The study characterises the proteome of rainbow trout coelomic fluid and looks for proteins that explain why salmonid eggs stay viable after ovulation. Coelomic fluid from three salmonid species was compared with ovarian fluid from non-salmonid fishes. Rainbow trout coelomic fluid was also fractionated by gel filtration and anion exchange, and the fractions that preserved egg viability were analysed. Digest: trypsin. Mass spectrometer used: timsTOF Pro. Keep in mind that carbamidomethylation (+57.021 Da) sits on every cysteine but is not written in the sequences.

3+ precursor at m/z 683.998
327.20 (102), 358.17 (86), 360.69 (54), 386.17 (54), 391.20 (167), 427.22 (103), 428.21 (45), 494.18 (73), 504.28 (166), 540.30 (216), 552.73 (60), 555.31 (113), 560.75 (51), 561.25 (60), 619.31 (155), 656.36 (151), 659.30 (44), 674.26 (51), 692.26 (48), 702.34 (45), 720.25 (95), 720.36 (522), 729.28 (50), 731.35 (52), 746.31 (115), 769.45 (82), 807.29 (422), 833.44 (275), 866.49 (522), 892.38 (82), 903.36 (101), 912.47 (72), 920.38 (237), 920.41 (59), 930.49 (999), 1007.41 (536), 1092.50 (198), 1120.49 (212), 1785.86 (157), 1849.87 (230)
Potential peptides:
  SISSCDKNDLPITDLPM(+15.99)K, 0.99
Mods: oxidation on M17
Molecular formula: C85H144N22O32S2
Matched intensity: 74%
Cleavages seen: 9 of 17
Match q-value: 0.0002
Neutral mass: 2048.972 Da
Order taken from the database: S1-I2, S3-N8, P16-K18
Labelled peaks:
930.49	y_8
1007.41	b_9
720.36	y_6
866.49	y_8-CH4SO
833.44	y_7
1849.87	y_16
540.30	int(PITDL)
1120.49	b_10
391.20	y_3
504.28	y_4
1785.86	y_16-CH4SO
619.31	y_5
656.36	y_6-CH4SO
555.31	y_5-CH4SO
427.22	int(PITD)
327.20	y_3-CH4SO
358.17	int(DKN)
769.45	y_7-CH4SO
892.38	b_8
912.47	y_8-H2O
561.25	b_10++ isotope
560.75	b_10++
702.34	y_6-H2O